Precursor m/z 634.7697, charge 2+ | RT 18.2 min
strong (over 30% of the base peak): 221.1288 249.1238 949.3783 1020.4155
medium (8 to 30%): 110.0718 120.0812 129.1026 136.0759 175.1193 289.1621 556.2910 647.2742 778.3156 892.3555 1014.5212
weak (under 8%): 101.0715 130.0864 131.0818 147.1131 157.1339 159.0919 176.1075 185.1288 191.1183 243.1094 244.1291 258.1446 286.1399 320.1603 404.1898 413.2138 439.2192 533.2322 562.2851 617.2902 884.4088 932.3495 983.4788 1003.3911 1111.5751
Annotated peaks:
  175.1193 y1 +R
  289.1621 y2 +N
  404.1898 y3 +D
  533.2322 y4 +E
  647.2742 y5 +N
  778.3156 y6 +M
  892.3555 y7 +N
  949.3783 y8 +G
  1020.4155 y9 +A
  249.1238 b2 +TF
  320.1603 b3 +A
  932.3495 y8-NH3
  1003.3911 y9-NH3
  221.1288 a2
  243.1094 internal-AGN
  120.0812 imm F
ID: TFAGNMNEDNR - 0.99
Modified residues: none
Precursor error: -0.2 ppm
Share of listed intensity explained: 65%
Protein: Talin-2-like (LOC116304195, A0A6P8IU60)
Observed mass: 1267.525 Da
Residues the ladder does not order: T1-F2

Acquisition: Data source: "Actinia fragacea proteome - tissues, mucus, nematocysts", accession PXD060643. The sample was taken from Actinia fragacea. Digestion of the proteins employed trypsin. Spectra from Q Exactive HF, fragmentation method HCD.